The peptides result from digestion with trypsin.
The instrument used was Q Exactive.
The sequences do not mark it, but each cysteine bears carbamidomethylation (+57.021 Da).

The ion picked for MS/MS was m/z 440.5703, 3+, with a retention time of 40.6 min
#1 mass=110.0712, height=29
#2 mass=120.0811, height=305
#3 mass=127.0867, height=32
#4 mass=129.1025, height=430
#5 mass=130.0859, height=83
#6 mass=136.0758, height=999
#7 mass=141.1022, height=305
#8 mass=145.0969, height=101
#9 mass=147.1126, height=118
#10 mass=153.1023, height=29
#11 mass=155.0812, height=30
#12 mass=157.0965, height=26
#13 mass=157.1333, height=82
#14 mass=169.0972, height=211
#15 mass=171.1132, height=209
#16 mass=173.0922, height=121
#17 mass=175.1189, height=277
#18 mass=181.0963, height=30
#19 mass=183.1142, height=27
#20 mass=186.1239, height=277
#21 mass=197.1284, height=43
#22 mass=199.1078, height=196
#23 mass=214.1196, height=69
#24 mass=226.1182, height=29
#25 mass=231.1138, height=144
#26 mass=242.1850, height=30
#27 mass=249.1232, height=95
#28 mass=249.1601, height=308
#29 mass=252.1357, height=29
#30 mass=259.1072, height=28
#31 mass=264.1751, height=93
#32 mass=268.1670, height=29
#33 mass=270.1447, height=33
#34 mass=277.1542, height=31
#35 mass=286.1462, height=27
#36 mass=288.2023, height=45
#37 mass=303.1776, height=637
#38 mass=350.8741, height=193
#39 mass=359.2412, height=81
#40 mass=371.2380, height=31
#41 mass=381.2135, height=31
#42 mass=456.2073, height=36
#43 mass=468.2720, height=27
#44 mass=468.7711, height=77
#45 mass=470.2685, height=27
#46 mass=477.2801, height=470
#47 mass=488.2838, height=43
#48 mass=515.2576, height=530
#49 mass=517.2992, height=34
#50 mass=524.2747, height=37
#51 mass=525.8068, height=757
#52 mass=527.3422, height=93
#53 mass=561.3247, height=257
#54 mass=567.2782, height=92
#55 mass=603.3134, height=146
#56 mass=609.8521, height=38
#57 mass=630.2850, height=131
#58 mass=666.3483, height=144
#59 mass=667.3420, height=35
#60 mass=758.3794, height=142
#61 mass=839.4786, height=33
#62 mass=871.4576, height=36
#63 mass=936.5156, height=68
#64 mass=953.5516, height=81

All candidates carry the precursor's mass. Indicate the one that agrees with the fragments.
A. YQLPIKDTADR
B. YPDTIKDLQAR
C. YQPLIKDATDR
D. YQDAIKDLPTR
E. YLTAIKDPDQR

E, YLTAIKDPDQR. Series b and y, matched ions: 2 for A, 1 for B, 1 for C, 1 for D and 7 for E.

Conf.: 0.99
Identified fragments: 136.0758 Imm-Y, 303.1776 y(2), 515.2576 y(4), 249.1601 a(2), 175.1189 y(1), 758.3794 y(6), 630.2850 y(5), 871.4576 y(7), 456.2073 KDPD internal, 277.1542 b(2)
Probable second peptide in the scan: TPAPPTIDRPVR, charge 3, m/z 440.59; its peaks: 199.1078 b(2), 270.1447 b(3), 371.2380 y(3), 527.3422 y(4), 953.5516 y(8)